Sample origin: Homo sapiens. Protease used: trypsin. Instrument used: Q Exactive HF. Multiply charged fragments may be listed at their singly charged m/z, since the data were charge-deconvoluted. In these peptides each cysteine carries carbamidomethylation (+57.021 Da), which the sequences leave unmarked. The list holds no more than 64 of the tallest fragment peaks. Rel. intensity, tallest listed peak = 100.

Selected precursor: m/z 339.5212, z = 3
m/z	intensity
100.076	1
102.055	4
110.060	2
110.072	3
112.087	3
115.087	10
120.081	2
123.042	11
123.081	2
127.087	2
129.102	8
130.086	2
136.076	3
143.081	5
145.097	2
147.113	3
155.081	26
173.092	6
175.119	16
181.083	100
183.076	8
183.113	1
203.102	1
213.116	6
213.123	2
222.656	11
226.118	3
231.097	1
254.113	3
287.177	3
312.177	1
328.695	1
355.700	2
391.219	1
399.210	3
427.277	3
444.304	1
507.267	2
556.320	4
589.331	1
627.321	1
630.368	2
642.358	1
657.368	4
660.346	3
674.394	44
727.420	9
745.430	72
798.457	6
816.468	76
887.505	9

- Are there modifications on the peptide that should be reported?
  No, there is none to report.

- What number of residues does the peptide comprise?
  Its length is 9 residues.

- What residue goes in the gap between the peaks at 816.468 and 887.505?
  The gap comes to 71.037. The residue that fits is alanine (A), residue mass 71.037.

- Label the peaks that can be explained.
  y1 +R = 175.119, y3 +IR = 444.304, y3++ = 222.656, y4++ +E = 287.177, y5 +T = 674.394, y6 +A = 745.430, y7 +A = 816.468, y8 +A = 887.505, y3-NH3 = 427.277, y4-NH3 = 556.320, y5-NH3 = 657.368, y5-H2O++ = 328.695, y6-H2O = 727.420, y7-H2O = 798.457, b2-H2O = 183.076, b3-H2O = 254.113, a1 = 102.055, a2 = 173.092, internal AA-CO = 115.087, internal AA = 143.081, internal TE-CO = 203.102, internal TE = 231.097, imm(R-NH3) = 112.087

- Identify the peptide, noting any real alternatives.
  EAAATEIRR (confident)

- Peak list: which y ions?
  y1, y3, y4, y5, y6, y7 and y8.